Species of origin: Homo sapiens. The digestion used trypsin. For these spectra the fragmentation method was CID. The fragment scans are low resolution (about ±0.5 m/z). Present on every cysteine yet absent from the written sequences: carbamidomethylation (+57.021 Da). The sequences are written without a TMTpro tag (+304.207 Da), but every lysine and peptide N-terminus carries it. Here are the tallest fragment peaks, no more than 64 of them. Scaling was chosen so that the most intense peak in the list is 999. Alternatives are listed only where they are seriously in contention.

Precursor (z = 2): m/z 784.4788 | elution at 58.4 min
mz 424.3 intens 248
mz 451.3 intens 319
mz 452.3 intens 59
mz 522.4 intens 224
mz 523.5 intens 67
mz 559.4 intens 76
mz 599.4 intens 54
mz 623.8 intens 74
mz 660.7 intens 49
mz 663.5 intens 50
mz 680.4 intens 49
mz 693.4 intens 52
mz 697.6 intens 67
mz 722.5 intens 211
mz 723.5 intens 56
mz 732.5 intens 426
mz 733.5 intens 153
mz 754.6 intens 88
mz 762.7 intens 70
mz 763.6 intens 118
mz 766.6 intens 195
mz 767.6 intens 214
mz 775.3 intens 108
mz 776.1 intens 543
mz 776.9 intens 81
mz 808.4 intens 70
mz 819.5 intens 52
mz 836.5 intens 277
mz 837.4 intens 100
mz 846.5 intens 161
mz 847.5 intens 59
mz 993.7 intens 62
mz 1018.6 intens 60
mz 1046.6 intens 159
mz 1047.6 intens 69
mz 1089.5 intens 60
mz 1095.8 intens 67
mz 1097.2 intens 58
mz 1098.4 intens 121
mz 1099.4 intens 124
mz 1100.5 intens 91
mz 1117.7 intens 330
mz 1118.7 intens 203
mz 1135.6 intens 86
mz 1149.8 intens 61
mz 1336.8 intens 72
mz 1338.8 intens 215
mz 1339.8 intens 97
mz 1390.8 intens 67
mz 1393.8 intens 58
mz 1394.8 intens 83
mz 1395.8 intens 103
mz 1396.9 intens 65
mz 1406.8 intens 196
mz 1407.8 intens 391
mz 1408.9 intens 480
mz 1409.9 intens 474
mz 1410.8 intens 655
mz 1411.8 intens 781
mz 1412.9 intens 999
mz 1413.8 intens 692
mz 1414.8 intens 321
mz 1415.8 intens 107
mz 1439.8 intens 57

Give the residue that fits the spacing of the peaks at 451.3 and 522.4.
The distance between the peaks is 71.1, which fits the residue mass of alanine (A), 71.0.

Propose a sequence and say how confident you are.
NFRNPLAK
Estimated confidence: 95%

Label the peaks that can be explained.
y1 +K: 451.3
y2 +A: 522.4
y4 +PL: 732.5
y5 +N: 846.5
y5++: 424.3
y7 +FR: 1149.8
b3 +NFR: 722.5
b4 +N: 836.5
b6 +PL: 1046.6
b7 +A: 1117.7
b7++: 559.4
b4-NH3: 819.5
a4: 808.4
a6: 1018.6
y1 isotope: 452.3
y2 isotope: 523.5
b3 isotope: 723.5
y4 isotope: 733.5
b4 isotope: 837.4
y5 isotope: 847.5
b6 isotope: 1047.6
b7 isotope: 1118.7

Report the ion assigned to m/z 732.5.
For m/z 732.5, the assignment is y4: the last 4 residues (PLAK), charge 1+.

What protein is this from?
Alpha-enolase (ENO1, P06733), residues 427 to 434.